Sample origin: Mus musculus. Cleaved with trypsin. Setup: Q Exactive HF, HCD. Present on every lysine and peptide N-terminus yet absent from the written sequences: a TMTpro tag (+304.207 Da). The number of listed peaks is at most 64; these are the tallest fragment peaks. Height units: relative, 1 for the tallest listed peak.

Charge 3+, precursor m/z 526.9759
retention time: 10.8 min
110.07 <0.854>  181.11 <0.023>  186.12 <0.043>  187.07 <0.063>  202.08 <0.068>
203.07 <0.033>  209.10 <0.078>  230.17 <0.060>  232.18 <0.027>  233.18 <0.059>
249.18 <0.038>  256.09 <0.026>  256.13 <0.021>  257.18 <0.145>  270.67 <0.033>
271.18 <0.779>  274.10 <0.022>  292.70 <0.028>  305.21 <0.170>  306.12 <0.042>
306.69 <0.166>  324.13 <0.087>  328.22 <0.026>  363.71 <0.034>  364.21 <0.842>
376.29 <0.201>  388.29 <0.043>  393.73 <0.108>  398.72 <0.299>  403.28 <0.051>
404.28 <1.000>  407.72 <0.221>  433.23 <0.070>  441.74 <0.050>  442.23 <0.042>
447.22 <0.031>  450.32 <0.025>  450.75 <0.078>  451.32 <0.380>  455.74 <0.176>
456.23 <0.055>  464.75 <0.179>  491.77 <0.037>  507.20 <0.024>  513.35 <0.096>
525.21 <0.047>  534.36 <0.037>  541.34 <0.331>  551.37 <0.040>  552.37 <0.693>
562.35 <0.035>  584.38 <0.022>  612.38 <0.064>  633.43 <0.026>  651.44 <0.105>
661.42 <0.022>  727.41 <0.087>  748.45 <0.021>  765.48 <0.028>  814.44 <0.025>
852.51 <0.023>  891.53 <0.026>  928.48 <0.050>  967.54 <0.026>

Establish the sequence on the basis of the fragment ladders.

Precursor neutral mass is 1577.906 Da (m/z 526.9759, charge state 3+).

y ladder as read from the C-terminus, with water plus a proton (19.018) as the base:
y1 451.32: +432.30 = K(+304.21)
y2 552.37: +101.05 = T
y3 651.44: +99.07 = V
y4 765.48: +114.04 = N
y5 852.51: +87.03 = S
y6 967.54: +115.03 = D
The last y ion falls 611.37 short of MH+, which corresponds to an unresolved gap

Take a proton (1.007) as the start and read the b series from the N-terminus:
b1 404.28: +403.27 = V with the terminal +304.21
b2 541.34: +137.06 = H
b3 612.38: +71.04 = A
b4 727.41: +115.03 = D
b5 814.44: +87.03 = S
b6 928.48: +114.04 = N
The last b ion falls 632.42 short of MH+ minus water, which corresponds to an unresolved gap

VHADSNVTK is the matched peptide, and its calculated mass is 1577.902 Da.

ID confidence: 99%
Marked peaks:
m/z 110.07: H immonium
m/z 181.11: int HA-CO
m/z 187.07: int AD
m/z 202.08: int SN
m/z 203.07: int DS
m/z 209.10: int HA
m/z 256.09: int ADS-H2O
m/z 271.18: b2++
m/z 274.10: int ADS
m/z 305.21: tag ion
m/z 306.69: b3++
m/z 324.13: int HAD
m/z 364.21: b4++
m/z 376.29: a1
m/z 398.72: b5-H2O++
m/z 404.28: b1
m/z 407.72: b5++
m/z 451.32: y1
m/z 455.74: b6-H2O++
m/z 456.23: b6-NH3++
m/z 464.75: b6++
m/z 513.35: a2
m/z 534.36: y2-H2O
m/z 541.34: b2
m/z 552.37: y2
m/z 584.38: a3
m/z 612.38: b3
m/z 633.43: y3-H2O
m/z 651.44: y3
m/z 727.41: b4
m/z 748.45: y4-NH3
m/z 765.48: y4
m/z 814.44: b5
m/z 852.51: y5
m/z 928.48: b6
m/z 967.54: y6